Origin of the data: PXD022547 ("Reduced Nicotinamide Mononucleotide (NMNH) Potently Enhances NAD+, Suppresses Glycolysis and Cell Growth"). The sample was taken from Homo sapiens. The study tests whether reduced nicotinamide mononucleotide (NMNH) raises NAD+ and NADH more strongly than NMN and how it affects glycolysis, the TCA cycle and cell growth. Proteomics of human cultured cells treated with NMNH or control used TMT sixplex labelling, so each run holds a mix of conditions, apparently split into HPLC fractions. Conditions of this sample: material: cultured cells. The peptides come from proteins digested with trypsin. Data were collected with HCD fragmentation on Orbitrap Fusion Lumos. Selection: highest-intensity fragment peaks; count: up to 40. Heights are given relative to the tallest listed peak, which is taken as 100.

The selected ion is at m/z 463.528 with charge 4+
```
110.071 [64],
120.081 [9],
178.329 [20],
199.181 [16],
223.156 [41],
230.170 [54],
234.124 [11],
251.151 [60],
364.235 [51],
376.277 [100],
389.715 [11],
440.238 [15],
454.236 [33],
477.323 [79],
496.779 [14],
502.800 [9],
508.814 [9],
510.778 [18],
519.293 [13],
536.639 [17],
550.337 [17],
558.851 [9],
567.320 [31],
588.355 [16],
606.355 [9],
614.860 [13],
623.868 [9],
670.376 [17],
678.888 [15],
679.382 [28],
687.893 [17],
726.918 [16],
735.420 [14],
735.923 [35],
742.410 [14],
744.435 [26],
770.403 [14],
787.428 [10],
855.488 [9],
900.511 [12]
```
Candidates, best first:
#1 LLHIEELRELQTK[+229.1629] (confidence 0.95)
Modified residues: a TMT 6/10/11-plex tag on K13; Formula: C80[13C]4H144N21[15N]O24; Bonds covered: 8 of 12; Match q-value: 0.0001; Species: Homo sapiens
Explained peaks: 110.071 Imm-H, 199.181 a2, 223.156 internal LH-CO, 230.170 tag ion, 251.151 internal LH, 364.235 b3, 376.277 y1, 477.323 b4, 502.800 b8²⁺, 550.337 y7-NH3²⁺, 558.851 y7²⁺, 567.320 b9²⁺, 588.355 b5-H2O, 614.860 b10-H2O²⁺, 623.868 b10²⁺, 678.888 b11-H2O²⁺, 679.382 b11-NH3²⁺, 687.893 b11²⁺, 735.923 y10-NH3²⁺, 744.435 y10²⁺